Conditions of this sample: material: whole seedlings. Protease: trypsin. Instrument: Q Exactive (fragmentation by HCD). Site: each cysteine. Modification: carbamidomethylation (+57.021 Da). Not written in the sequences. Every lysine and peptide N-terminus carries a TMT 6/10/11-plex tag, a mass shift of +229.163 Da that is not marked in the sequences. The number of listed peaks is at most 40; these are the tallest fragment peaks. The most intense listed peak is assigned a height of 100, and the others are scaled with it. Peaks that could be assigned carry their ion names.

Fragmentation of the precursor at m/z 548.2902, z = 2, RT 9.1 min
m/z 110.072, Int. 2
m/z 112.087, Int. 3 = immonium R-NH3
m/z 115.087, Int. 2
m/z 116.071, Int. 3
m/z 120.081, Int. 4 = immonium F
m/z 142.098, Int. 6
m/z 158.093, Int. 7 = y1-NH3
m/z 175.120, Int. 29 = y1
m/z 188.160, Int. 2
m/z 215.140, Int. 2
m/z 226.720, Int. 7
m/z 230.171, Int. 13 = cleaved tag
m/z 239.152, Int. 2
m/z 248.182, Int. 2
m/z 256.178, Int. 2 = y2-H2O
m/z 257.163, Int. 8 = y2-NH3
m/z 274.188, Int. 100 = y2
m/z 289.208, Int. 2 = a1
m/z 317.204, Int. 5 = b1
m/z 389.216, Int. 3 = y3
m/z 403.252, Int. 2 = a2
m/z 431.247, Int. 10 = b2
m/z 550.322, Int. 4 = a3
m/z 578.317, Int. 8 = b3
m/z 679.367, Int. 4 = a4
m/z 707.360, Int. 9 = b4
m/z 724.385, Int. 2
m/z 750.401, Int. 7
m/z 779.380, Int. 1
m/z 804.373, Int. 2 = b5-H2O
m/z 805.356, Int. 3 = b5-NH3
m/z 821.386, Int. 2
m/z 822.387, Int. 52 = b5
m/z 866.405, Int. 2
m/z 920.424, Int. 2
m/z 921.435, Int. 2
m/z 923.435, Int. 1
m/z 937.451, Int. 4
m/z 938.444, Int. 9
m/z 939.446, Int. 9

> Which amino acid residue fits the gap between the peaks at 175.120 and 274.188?
Measured gap 99.068 versus residue mass 99.068: a match to valine (V).

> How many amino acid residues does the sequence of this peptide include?
7 residues in total.

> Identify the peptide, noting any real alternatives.
SNFEDVR (0.99)

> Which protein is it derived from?
Dihydrolipoyllysine-residue acetyltransferase component 1 of pyruvate dehydrogenase complex, mitochondrial (LTA3, Q0WQF7), residues 627 to 633 (shared; other genes: 2).